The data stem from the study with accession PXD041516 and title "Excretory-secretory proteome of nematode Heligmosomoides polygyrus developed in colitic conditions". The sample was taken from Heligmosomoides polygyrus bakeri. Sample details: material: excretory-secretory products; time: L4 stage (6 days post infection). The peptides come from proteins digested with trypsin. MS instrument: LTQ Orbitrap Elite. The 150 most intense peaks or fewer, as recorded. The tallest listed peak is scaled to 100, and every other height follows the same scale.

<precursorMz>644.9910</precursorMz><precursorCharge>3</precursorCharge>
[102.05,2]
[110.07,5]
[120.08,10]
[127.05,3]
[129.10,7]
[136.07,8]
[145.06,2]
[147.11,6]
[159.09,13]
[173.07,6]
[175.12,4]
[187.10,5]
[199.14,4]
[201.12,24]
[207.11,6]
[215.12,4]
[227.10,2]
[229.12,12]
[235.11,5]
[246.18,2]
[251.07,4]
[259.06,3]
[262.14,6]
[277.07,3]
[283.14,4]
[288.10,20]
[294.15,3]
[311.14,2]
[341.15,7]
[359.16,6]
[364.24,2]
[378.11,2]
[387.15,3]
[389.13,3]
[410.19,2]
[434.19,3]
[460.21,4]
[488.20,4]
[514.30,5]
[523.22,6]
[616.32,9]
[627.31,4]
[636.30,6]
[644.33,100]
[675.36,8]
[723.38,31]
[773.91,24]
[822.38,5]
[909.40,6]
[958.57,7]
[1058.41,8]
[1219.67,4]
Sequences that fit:
* GDDVTPENFLAVLKGDDK: good, 90%
Modifications: none; Formula: C84H133N21O31; Calculated mass: 1931.9476 Da; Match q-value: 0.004; Measured neutral mass: 1931.951 Da; Cleavage: one end was not made by the enzyme; Residues the ladder does not order: G1-V4, P6-E7, N8-F9, L10-V12, L13-K14, G15-D16
Peak identities: 102.05 is Imm-E, 120.08 is Imm-F, 129.10 is y1-H2O, 145.06 is a2, 147.11 is y1, 262.14 is y2, 341.15 is int. PEN, 359.16 is y3-H2O, 387.15 is b4, 434.19 is y4, 488.20 is b5, 675.36 is y6, 723.38 is y13^2, 773.91 is y14^2, 958.57 is y9, 1219.67 is y11